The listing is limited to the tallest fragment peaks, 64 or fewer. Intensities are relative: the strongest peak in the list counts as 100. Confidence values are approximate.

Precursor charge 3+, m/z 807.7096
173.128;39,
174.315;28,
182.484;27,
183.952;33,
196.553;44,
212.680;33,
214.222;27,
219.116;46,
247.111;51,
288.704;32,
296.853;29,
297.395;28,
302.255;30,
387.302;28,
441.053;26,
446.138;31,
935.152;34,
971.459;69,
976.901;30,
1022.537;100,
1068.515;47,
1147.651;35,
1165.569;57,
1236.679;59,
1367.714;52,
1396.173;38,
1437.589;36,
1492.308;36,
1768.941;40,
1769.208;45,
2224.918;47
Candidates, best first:
#1 TVILSC(+57.02)HDADGSPPPTYNWYK - low, 60%
Identified fragments:
173.128;39 (a2),
174.315;28 (?),
182.484;27 (?),
183.952;33 (?),
196.553;44 (?),
212.680;33 (?),
214.222;27 (?),
219.116;46 (?),
247.111;51 (?),
288.704;32 (?),
296.853;29 (?),
297.395;28 (?),
302.255;30 (?),
387.302;28 (?),
441.053;26 (?),
446.138;31 (?),
935.152;34 (?),
971.459;69 (y7),
976.901;30 (?),
1022.537;100 (?),
1068.515;47 (y8),
1147.651;35 (?),
1165.569;57 (y9),
1236.679;59 (?),
1367.714;52 (?),
1396.173;38 (?),
1437.589;36 (?),
1492.308;36 (?),
1768.941;40 (?),
1769.208;45 (?),
2224.918;47 (?)

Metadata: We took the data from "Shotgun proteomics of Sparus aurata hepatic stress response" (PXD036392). Biological source: Sparus aurata. Conditions of this sample: material: liver; trial: net handling; time: 45 days. The digestion used trypsin. Instrument = Q Exactive.